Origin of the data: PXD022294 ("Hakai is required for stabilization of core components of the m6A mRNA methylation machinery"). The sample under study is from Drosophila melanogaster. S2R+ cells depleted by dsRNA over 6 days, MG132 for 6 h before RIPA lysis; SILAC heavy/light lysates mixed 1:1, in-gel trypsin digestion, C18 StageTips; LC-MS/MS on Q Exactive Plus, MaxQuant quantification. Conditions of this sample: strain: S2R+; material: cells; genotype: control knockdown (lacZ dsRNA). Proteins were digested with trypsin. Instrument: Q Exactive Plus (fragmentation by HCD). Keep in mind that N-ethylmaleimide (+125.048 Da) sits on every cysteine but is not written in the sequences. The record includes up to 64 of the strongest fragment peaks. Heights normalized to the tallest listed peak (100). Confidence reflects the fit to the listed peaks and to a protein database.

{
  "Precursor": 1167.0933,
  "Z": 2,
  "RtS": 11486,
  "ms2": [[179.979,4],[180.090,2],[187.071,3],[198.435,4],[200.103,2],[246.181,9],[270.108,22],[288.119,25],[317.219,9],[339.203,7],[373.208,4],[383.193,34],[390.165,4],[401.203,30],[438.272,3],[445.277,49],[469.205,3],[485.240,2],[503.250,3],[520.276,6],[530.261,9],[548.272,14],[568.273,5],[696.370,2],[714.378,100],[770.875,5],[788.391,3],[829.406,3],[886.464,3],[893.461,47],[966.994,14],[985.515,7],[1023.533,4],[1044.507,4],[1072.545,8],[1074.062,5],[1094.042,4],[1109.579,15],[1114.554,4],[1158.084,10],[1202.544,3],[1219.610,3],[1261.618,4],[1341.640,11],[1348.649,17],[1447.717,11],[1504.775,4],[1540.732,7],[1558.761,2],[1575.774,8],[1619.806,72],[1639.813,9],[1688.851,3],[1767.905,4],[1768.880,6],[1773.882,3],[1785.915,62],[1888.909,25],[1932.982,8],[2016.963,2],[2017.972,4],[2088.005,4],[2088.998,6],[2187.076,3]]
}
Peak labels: y2 = 246.18, y3 = 317.22, y5 = 445.28, y8 = 714.38, y9 = 829.41, y10 = 985.52, y11 = 1114.55, y12 = 1261.62, y13 = 1348.65, y14 = 1447.72, y15 = 1575.77, y15 2+ = 788.39, y16 = 1688.85, y17 = 1785.92, y17 2+ = 893.46, y18 = 1932.98, y18 2+ = 966.99, y19 2+ = 1023.53, y20 2+ = 1074.06, y21 2+ = 1109.58, b2 = 187.07, b3 = 288.12, b4 = 401.20, b5 = 548.27, b8 = 886.46, b13 = 1504.78, b14 = 1619.81, b16 = 1773.88, b17 = 1888.91, b19 = 2016.96, b20 = 2088.01, b20 2+ = 1044.51, b21 = 2187.08, b21 2+ = 1094.04, y8-H2O = 696.37, y15-NH3 = 1558.76, y17-H2O = 1767.91, y17-NH3 = 1768.88, b3-H2O = 270.11, b4-H2O = 383.19, b5-H2O = 530.26, a4 = 373.21, a5 = 520.28, p-H2O 2+ = 1158.08, GAA internal = 200.10, PLQ internal = 339.20, PLQV internal = 438.27, PGDGAA internal = 469.21, b19 iso1 = 2017.97, b20 iso1 = 2089.00
Putative peptide: DATLFPLQVSFERDPGDGAAVK
ID confidence: confident, 99%
Formula: C104H161N27O34 | Error: +0.9 ppm | Explained intensity: 91% | Bonds covered: 19 of 21 | Measured neutral mass: 2332.172 Da